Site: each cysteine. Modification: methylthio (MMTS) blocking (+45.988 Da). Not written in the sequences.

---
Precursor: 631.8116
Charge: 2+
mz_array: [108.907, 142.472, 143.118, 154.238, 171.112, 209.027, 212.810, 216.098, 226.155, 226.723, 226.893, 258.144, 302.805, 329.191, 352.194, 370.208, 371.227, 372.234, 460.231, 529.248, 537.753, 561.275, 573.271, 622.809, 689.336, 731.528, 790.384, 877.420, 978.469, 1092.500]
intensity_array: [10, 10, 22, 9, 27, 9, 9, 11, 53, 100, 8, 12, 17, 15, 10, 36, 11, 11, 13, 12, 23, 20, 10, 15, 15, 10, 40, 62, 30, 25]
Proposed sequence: VANTSTQTMGPR
Match probability: 99%
Modified residues: none | Precursor error: +0.1 ppm | Matched intensity: 50% | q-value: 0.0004 | From protein: Polyadenylate-binding protein 1 (PABPC1, P11940) | Position in protein: 482-493 | Measured neutral mass: 1261.609 Da | Stretches of unproven order: V1-A2, G10-R12
Annotation: 329.191 = y3 | 460.231 = y4 | 561.275 = y5 | 689.336 = y6 | 790.384 = y7 | 877.420 = y8 | 978.469 = y9 | 1092.500 = y10 | 171.112 = b2 | 537.753 = y10-H2O 2+ | 573.271 = y11-H2O 2+ | 143.118 = a2 | 622.809 = precursor-H2O 2+ | 216.098 = internal NT

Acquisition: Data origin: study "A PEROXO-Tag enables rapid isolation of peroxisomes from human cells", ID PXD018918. In terms of species, the sample is from Homo sapiens. Sample conditions: strain: HEK293T; material: whole-cell lysate; extract: none (whole-cell digest); pool: Control-PEROXO and HA-PEROXO cells combined, high pH fractionated. Proteins were cut into peptides with trypsin. Instrument used: Q Exactive HF-X.